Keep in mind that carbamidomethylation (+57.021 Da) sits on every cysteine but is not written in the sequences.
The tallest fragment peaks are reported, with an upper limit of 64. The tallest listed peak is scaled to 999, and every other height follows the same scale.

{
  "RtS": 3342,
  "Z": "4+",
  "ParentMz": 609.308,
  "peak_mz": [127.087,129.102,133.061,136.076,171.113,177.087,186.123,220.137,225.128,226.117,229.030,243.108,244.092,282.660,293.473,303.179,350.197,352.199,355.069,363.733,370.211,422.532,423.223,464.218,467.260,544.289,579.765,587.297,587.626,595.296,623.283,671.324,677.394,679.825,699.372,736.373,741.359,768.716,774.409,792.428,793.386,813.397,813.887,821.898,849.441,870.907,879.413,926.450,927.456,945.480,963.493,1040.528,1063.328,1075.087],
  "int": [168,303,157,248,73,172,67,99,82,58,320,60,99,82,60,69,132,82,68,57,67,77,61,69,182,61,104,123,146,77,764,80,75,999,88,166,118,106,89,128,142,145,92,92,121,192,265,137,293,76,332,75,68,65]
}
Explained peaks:
- b2, 186.123
- b5-H2O++, 225.128
- b6++, 282.660
- y6++, 350.197
- b4-H2O, 352.199
- b4, 370.211
- int PPLN(+0.98), 423.223
- b5, 467.260
- y10++, 579.765
- y11++, 623.283
- b7, 677.394
- y12++, 679.825
- y13++, 736.373
- b8-H2O, 774.409
- b8, 792.428
- y14++, 793.386
- y15-NH3++, 813.397
- y15++, 821.898
- b9, 849.441
- y16-NH3++, 870.907
- y16++, 879.413
- b10-H2O, 945.480
- b10, 963.493
Best match: KGPSPPLN(+0.98)GNILSCSPDRRSPSP
Chance of being right: 99%
Alternatives: n/a
PTMs: deamidation on N8 | Explained intensity: 55% | Bond coverage: 12 of 22 | Protein's organism: Homo sapiens | Order not shown by the fragments: K1-G2, P3-S4, C14-D17, R18-P23

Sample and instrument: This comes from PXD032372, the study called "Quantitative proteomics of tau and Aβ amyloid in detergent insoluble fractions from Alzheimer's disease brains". The sample under study is from Homo sapiens. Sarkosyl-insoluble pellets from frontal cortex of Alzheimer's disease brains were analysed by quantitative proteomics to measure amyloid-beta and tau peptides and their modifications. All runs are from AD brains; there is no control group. The sample: material: frontal cortex; clinical group: Alzheimer's disease. Digestion protease: Lys-N. Fragmentation: HCD; instrument: Orbitrap Eclipse.